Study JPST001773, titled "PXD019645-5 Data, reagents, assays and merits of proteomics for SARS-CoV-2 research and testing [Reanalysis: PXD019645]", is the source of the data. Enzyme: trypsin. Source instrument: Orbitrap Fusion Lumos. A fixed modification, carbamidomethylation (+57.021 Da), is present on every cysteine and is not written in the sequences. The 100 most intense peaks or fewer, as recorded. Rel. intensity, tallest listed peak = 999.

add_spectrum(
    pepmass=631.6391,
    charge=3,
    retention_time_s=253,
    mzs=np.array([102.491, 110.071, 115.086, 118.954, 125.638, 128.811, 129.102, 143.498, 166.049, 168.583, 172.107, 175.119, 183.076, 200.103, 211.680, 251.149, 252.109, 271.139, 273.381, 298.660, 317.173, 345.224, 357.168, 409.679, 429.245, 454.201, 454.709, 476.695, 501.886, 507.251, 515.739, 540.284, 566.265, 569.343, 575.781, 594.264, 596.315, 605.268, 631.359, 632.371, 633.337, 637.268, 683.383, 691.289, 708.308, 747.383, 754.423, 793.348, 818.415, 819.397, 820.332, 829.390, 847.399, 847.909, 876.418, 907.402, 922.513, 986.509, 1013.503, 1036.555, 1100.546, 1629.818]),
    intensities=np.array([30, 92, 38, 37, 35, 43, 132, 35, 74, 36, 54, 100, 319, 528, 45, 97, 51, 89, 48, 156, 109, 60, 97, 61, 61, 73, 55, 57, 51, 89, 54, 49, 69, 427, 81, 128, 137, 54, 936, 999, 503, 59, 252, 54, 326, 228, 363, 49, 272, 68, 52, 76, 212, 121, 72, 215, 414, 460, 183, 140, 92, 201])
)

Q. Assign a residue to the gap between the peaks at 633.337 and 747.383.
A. The interval measures 114.046 and matches asparagine (N), residue mass 114.043.

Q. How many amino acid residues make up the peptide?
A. 17 residues in total.

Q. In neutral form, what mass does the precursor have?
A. 1891.895 Da, where the mass equals 3 times (m/z − 1.00728).

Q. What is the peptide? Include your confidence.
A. {"AQAEQQHNPAANPTM(+15.99)IR": 0.99}

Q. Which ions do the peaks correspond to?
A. {"175.12": "y1", "633.34": "y5", "317.17": "y5^2", "747.38": "y6", "818.42": "y7", "986.51": "y9", "1100.55": "y10", "847.40": "y15^2", "200.10": "b2", "271.14": "b3", "793.35": "b7", "907.40": "b8", "454.20": "b8^2", "569.34": "y5-64", "683.38": "y6-64", "754.42": "y7-64", "922.51": "y9-64", "1036.56": "y10-64", "183.08": "b2-17", "172.11": "a2", "252.11": "internal HN", "110.07": "imm. H"}